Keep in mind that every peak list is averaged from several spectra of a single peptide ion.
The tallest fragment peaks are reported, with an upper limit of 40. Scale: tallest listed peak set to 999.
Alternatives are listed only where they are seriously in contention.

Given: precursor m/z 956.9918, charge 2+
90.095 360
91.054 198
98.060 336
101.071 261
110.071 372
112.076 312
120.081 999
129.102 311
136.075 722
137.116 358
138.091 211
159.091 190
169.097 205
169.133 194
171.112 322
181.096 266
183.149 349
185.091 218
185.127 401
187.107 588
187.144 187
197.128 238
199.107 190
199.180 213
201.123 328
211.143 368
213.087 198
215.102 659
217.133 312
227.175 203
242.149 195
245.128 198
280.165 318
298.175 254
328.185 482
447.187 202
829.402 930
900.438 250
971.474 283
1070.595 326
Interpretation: PFSDPLADGPTIQNATLR (60%); alternatively other (40%)
Peak labels:
- 120.081: Imm-F
- 1070.595: y10
- 217.133: a2
- 101.071: Imm-Q
- 900.438: b9
- 447.187: b4
- 245.128: b2

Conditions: The sample material stems from Escherichia coli. The fragmentation method was HCD.